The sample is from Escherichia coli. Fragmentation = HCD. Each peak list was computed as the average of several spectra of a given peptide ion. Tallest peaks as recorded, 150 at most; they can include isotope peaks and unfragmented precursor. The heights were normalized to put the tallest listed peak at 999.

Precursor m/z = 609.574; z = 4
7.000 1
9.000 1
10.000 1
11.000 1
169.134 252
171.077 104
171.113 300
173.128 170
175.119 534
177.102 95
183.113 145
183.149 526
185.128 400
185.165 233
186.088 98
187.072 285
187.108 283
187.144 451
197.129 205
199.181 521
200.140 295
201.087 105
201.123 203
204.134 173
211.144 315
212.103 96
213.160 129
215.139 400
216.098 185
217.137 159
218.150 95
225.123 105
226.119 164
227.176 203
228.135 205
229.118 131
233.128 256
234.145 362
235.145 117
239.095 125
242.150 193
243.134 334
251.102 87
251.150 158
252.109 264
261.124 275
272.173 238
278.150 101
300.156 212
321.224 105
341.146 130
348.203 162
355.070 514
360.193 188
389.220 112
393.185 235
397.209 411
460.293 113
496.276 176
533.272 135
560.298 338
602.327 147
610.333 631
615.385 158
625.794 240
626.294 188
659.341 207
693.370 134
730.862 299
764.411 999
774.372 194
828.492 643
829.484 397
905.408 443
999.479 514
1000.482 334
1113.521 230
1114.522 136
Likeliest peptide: LLKPYVGGFPLHNPQDYVYSK - confident
Molecular formula: C117H171N27O30
Calculated monoisotopic mass: 2434.2685 Da
Bonds covered: 12 of 20
Organism: Escherichia coli
Residues whose order the peaks leave open: K3-Y5, V6-G8, P10-L11, P14-Q15, S20-K21
Peak assignments:
m/z 828.492: b8
m/z 199.181: a2
m/z 999.479: y8
m/z 397.209: y3
m/z 829.484: b8 iso1
m/z 234.145: y2
m/z 1000.482: y8 iso1
m/z 730.862: y12++
m/z 169.134: b3-H2O++
m/z 625.794: y10++
m/z 1113.521: y9
m/z 659.341: y5
m/z 227.176: b2
m/z 774.372: y6
m/z 626.294: y10++ iso1
m/z 360.193: internal-PYV
m/z 496.276: y4
m/z 348.203: internal-PLH
m/z 615.385: b5
m/z 1114.522: y9 iso1
m/z 341.146: internal-PQD
m/z 235.145: y2 iso1
m/z 389.220: internal-KPY
m/z 218.150: b4-NH3++